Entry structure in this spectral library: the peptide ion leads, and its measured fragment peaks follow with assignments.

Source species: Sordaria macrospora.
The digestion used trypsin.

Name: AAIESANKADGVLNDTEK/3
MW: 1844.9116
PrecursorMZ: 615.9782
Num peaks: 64
129.0992 16
130.0868 8 y1-NH3+
136.0759 13
141.0659 11
143.0818 12 b2+
147.1131 13 y1+
159.0766 22
187.0713 31
215.1388 13
226.1182 8
227.1021 16
227.1385 4
243.1347 12
256.1655 8 b3+
258.1091 5
271.1585 12
283.6808 5
348.2012 7
377.2043 5 y3+
397.1880 6
428.2415 6
438.7096 10
442.2399 4
444.2509 10
473.2193 8
478.7553 10
492.2273 10 y4+
541.3093 100
545.3312 7
555.2902 22 b12-H2O++
577.6463 5
583.6528 41
589.6574 4
604.2769 10
604.8198 5
606.2733 18 y5+
640.3846 19
644.3986 5
652.8250 4
719.3535 24 y6+
731.3591 4 y14++
731.8633 26
759.4279 4
769.4182 14
787.3754 16 y15-NH3++
796.3817 19
816.4495 33
847.4519 9
865.4686 8
866.4730 48
868.4309 11
875.4415 11 y8+
876.4313 13
917.4797 10
953.4987 12
963.4192 6
973.4464 4 y9-NH3+
974.5187 20
990.4653 18 y9+
1045.5443 26
1054.5503 14
1061.4985 16 y10+
1062.5159 25
1190.6013 4
How sure: 0.99

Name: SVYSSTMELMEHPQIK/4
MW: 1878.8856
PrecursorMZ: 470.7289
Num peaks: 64
130.0824 8
136.0759 81 imm. Y
147.1129 15 y1+
157.0978 5
159.1130 100 a2+
169.1334 8
178.0858 9
187.1079 28 b2+
188.0737 6
197.1284 8
205.1008 8 int. TM-CO
215.1391 23 int. EL-CO
217.1364 8 int. LM-CO
223.1081 22 int. YS-CO
225.1226 3 int. EL-H2O
233.0942 21 int. TM
243.1345 8 int. EL
245.1322 4 int. LM
249.0980 4 int. EH-H2O
251.1023 15 int. YS
258.1083 4
260.1971 11 y2+
261.0905 24 int. ME
267.1089 4 int. EH
302.1131 12
305.1505 4
311.6879 5 y5++
320.1240 7
332.1628 4 b3-H2O+
339.2029 11 int. PQI
345.1655 6
350.1724 11 b3+
356.1637 4 int. MEL-H2O
367.2020 3 y6-H2O++
374.1738 11 int. MEL
388.2530 5 y3+
398.1494 8 int. MEH
403.1581 4
419.1948 7 b4-H2O+
421.1715 3
437.2044 9 b4+
451.2292 20
485.3082 99 y4+
488.2142 5
498.2680 18 y8++
511.2346 2 int. LMEH
571.2484 2
589.2610 4
604.3578 16
607.2703 3 b6-H2O+
622.2639 11
622.3671 25 y5+
628.3113 5 y10++
640.2783 3
733.3950 6 y6-H2O+
736.3433 10
751.4104 28 y6+
847.3672 5
865.3933 3
882.4494 77 y7+
995.5402 20 y8+
1106.5544 33 y9-H2O+
1124.5721 26 y9+
1255.6117 3 y10+
How sure: 0.99

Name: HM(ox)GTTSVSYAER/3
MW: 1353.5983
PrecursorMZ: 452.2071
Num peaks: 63
110.0681 4
116.0709 2
129.1024 4
136.0759 15 imm. Y
159.1129 5 int. SV-CO
175.1190 18 y1+
187.1076 3 int. SV
198.0690 1
199.0872 2
201.0873 2 int. AE
204.0768 2
208.0916 1
209.1037 1
221.1029 4 b2-CH4SO+
223.1073 20 int. SY-CO
235.1075 1 int. YA
251.1028 5 int. SY
254.6028 3
285.1005 9 b2+
287.1353 3 y2-NH3+
289.1150 1
298.1177 5
304.1619 5 y2+
315.1779 3
322.1400 3 int. SYA
333.6542 1
340.1614 2
358.1712 4 y3-NH3+
375.1984 39 y3+
389.2504 2
425.1606 3 b4-H2O+
443.1676 4 b4+
462.2075 1
508.1993 3
521.2397 2 y4-NH3+
526.2079 9 b5-H2O+
531.2309 4
537.2439 4
538.2609 35 y4+
544.2183 5 b5+
549.2400 6
551.1951 1
567.2516 4 b6-CH4SO+
569.2166 3
577.2190 4
585.2542 1
595.2275 11
603.2573 1 a6+
604.2821 1
607.2806 4 y5-H2O+
608.2690 1 y5-NH3+
613.2395 40 b6-H2O+
625.2941 100 y5+
631.2498 22 b6+
648.3109 1
666.3125 1
702.3199 1 a7+
712.3076 4 b7-H2O+
724.3594 8 y6+
730.3145 4 b7+
799.3381 4 b8-H2O+
811.3901 3 y7+
817.3513 1 b8+
How sure: 0.99

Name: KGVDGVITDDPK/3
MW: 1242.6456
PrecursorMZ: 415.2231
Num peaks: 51
86.0957 63 imm. L/I
101.1074 2 a1+
110.0714 3
115.0870 1
120.0810 1
129.1022 24 y1-H2O+
130.0865 7 y1-NH3+
147.1125 12 y1+
157.0969 1 int. GV
157.1328 2
183.1495 2
187.1440 3 int. IT-CO
190.5876 1
196.7043 4
209.1278 1
215.0482 1
215.1391 4 int. IT
217.0820 3 int. TD
226.1548 13 y2-H2O+
237.1593 3
244.1653 100 y2+
267.1827 1 b3-H2O+
272.1244 1 int. GVD
285.1926 7 b3+
301.8376 2
329.1438 3 int. GVDG
332.1089 7 int. TDD
342.2138 1
354.2132 8
358.1737 1
359.1922 4 y3+
382.2088 7 b4-H2O+
400.2191 11 b4+
427.1815 1
428.2144 3
439.2300 6 b5-H2O+
440.2153 1 b5-NH3+
441.2834 1
445.1919 3 int. ITDD
456.2551 1
457.2407 24 b5+
474.2213 6 y4+
528.3138 14 a6+
538.2995 6 b6-H2O+
539.2876 1 b6-NH3+
556.3082 54 b6+
575.2666 42 y5+
641.4008 2 a7+
669.3929 8 b7+
688.3500 15 y6+
714.3380 1
How sure: 0.99

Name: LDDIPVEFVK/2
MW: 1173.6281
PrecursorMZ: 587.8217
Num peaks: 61
84.0811 2 imm. K-NH3
86.0969 72 imm. L/I
88.0397 1 imm. D
102.0549 2 imm. E
110.0712 2
115.0868 1
120.0808 6 imm. F
129.1025 6 y1-H2O+
130.0862 3 y1-NH3+
136.0756 6
147.1126 6 y1+
157.1336 2
159.0916 1
169.0972 2
169.1340 5 int. PV-CO
175.1190 3
183.1127 10
186.1233 5
197.1282 9 int. PV
198.4913 1
201.1232 29 a2+
204.1350 1
229.1180 25 b2+
246.1809 2 y2+
249.0914 1
272.1608 2
277.1173 2 int. EF
316.1480 3 a3+
317.2183 1
326.1710 17 int. DIP
344.1448 89 b3+
359.7122 4 y6++
366.7273 1
376.1854 2 int. VEF
393.2524 10 y3+
411.2230 6
415.2526 4
427.2292 3
429.2345 13 a4+
433.2271 1
445.2461 6
457.2267 1 b4+
473.2396 26 int. PVEF
481.2481 1
481.7560 7
504.2814 1 y4-H2O+
522.2927 10 y4+
544.3149 5
554.2884 3 b5+
572.3088 12 int. PVEFV
621.3553 3 y5+
669.3231 1
700.3996 1 y6-H2O+
718.4136 100 y6+
739.3819 2
829.5005 8
831.4967 9 y7+
865.4407 3
946.5270 18 y8+
962.4902 1
1061.5549 9 y9+
How sure: 0.99

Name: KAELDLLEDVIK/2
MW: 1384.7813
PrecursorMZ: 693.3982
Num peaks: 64
101.1070 6 a1+
120.0812 3
126.4277 2
129.1021 100 y1-H2O+
130.0863 23 y1-NH3+
147.1128 47 y1+
155.1179 5
182.1290 4 b2-H2O+
183.1130 7 b2-NH3+
187.1091 2
197.1648 3
200.1388 13 b2+
213.1238 4
242.1846 3 y2-H2O+
245.0768 3 int. ED
260.1966 34 y2+
294.1452 2
311.1715 8 b3-H2O+
312.1561 4 b3-NH3+
329.1824 13 b3+
342.2005 3 int. LDL
344.1469 2 int. EDV
358.1590 7 int. ELD
359.2646 15 y3+
414.2685 2 a4+
429.1974 2 int. AELD
442.2637 12 b4+
471.2429 7 int. ELDL
474.2921 16 y4+
539.2815 2 b5-H2O+
540.2647 3 b5-NH3+
542.2858 3
557.2924 15 b5+
566.3134 2
570.3163 3
584.3255 3
586.2703 3
603.3394 15 y5+
652.3524 2
653.3331 2
670.3792 18 b6+
685.3348 3
716.4169 21 y6+
783.4621 18 b7+
784.4097 2
798.4236 4
829.5019 28 y7+
899.4319 3
912.4969 11 b8+
927.4688 3
944.5319 39 y8+
978.5240 2
998.5079 3
1010.4952 3 b9-NH3+
1027.5276 48 b9+
1039.6094 3 y9-H2O+
1040.5457 2
1057.6138 32 y9+
1108.5800 4 b10-H2O+
1126.5984 46 b10+
1168.6127 4
1186.6519 39 y10+
1239.6785 14 b11+
1257.6858 56 y11+
How sure: 0.99